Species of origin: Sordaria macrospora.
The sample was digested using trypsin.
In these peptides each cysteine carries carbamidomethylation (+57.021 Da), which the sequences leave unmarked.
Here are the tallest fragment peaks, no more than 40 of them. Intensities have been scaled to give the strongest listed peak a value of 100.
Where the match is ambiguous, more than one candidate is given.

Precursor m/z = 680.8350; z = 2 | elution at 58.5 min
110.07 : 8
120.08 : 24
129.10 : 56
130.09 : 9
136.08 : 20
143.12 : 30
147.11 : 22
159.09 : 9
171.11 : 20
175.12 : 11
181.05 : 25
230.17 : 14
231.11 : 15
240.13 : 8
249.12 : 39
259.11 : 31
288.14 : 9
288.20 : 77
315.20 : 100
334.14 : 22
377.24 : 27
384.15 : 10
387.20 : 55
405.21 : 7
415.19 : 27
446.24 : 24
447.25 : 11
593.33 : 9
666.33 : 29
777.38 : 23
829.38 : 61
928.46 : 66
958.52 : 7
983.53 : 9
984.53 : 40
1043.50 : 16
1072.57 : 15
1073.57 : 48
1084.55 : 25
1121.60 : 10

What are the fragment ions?
120.08 → immonium F
129.10 → y1-H2O
130.09 → y1-NH3
136.08 → immonium Y
147.11 → y1
249.12 → a2
259.11 → b2-H2O
315.20 → y3
334.14 → b3
384.15 → internal YGY
415.19 → y7 2+
446.24 → y4
666.33 → y6
829.38 → y7
928.46 → y8
1084.55 → y10

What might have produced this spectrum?
1. EFGVVYGYMPAK: very high

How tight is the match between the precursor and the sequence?
The computed m/z is 680.8339; the error is therefore +1.6 ppm.